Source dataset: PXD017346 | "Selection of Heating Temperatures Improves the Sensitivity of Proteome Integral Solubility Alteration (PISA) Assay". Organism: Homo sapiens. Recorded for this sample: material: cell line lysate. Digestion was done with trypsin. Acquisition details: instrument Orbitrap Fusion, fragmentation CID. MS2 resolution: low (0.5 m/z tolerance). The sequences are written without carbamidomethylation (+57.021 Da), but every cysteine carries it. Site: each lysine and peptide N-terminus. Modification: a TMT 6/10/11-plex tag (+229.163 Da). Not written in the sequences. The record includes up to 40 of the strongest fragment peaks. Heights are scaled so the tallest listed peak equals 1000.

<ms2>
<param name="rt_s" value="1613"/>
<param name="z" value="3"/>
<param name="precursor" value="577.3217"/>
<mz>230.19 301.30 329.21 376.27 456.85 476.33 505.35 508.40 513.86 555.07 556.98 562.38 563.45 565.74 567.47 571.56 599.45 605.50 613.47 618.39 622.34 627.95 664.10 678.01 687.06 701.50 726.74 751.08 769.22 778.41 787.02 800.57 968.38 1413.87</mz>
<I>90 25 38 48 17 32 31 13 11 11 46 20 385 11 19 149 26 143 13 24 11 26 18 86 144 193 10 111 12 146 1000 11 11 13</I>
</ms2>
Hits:
- VFEVNASNLEK and a sodium ion in place of a proton (+21.982 Da), position not fixed by the fragments - fairly high, 90%
Organism: Homo sapiens
Peak assignments: {"563.45": "y8(2+)", "701.50": "y10(2+)", "571.56": "precursor-18(3+)", "605.50": "b3", "678.01": "b10(2+)", "376.27": "y1", "329.21": "b1", "476.33": "b2", "627.95": "y9(2+)", "301.30": "a1"}